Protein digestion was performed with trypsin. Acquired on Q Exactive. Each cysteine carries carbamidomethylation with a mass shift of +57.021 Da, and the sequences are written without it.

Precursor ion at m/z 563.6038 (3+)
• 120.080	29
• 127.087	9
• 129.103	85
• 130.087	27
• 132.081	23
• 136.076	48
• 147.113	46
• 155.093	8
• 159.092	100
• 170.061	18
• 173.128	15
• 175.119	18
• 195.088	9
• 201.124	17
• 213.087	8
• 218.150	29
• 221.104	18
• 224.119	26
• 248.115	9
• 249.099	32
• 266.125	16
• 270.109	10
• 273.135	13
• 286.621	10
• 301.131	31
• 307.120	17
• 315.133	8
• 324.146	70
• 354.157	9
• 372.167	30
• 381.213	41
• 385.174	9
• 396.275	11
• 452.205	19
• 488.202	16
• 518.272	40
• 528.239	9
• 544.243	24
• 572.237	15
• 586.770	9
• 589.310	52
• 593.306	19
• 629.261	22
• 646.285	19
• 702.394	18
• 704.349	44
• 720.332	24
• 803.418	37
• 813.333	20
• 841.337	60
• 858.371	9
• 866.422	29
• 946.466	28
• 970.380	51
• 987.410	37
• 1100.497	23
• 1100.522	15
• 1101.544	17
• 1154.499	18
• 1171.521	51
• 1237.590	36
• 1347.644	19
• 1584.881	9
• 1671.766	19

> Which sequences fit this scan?
WHQHGPDELAHYAK
Estimated confidence: confident
Other candidates: nothing close

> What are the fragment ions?
159.092 = Imm-W | 129.103 = y1-H2O | 324.146 = b2 | 841.337 = b7-NH3 | 589.310 = y5 | 970.380 = b8-NH3 | 1171.521 = b10 | 136.076 = Imm-Y | 147.113 = y1 | 381.213 = y3 | 518.272 = y4 | 987.410 = b8 | 1237.590 = y11 | 301.131 = internal HY | 372.167 = b6++ | 218.150 = y2 | 946.466 = y8 | 130.087 = y1-NH3 | 1100.497 = b9 | 629.261 = b5-NH3 | 1347.644 = y12-H2O | 452.205 = b3 | 646.285 = b5 | 702.394 = y6 | 1154.499 = b10-NH3 | 201.124 = y2-NH3 | 266.125 = internal HQ | 572.237 = b4-NH3 | 273.135 = internal HY-CO | 270.109 = internal GPD | 286.621 = b4-NH3++ | 858.371 = b7 | 195.088 = internal HG | 315.133 = b5-NH3++ | 213.087 = internal PD